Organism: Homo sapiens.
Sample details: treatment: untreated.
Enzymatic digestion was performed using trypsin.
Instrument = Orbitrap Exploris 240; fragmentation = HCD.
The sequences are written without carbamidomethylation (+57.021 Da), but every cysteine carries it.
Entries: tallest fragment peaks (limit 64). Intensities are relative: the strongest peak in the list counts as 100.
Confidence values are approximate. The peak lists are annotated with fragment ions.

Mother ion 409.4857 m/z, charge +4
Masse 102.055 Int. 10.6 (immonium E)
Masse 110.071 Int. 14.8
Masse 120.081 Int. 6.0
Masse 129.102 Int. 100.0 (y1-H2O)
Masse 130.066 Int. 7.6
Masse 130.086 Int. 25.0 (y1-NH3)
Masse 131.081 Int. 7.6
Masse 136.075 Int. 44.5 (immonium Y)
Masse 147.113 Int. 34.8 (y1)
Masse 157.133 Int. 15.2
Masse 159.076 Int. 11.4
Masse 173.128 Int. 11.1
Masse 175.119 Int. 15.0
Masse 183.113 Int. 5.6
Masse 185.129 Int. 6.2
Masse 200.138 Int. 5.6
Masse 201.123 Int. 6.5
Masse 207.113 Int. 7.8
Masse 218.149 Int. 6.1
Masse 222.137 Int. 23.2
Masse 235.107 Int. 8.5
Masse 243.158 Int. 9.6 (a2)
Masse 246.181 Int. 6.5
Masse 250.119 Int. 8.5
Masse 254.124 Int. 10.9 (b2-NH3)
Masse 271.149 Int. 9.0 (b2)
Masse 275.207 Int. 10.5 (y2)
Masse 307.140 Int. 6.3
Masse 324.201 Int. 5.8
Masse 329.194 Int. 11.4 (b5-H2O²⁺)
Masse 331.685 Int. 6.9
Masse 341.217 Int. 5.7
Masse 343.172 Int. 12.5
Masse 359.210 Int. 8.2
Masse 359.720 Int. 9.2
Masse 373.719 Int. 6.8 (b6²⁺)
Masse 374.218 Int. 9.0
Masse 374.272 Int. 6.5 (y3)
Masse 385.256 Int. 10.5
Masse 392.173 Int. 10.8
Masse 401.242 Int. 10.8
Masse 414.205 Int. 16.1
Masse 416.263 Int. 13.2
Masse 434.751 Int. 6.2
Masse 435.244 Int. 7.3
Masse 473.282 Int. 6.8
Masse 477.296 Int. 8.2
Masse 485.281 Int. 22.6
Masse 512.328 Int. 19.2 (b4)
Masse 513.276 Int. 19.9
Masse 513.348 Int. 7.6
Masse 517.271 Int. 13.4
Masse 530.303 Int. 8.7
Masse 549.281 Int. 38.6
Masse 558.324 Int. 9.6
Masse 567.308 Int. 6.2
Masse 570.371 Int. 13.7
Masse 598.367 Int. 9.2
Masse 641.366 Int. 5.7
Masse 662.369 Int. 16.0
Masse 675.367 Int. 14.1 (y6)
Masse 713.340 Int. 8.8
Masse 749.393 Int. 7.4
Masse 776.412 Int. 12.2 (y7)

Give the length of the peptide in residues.
Its length is 14 residues.

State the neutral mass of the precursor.
Take the m/z, subtract 1.00728, multiply what remains by 4, and you get 1633.914 Da.

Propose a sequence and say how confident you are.
NRLKYALTGDEVKK
Match confidence: almost certain, 99%
Not ruled out: none

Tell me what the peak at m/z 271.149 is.
The ion b2 gives the peak at m/z 271.149; it corresponds to the first 2 residues (NR), charge 1+.

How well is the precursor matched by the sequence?
The deviation from the calculated m/z of 409.4861 is -0.9 ppm.

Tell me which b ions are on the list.
b2, b4 and b6.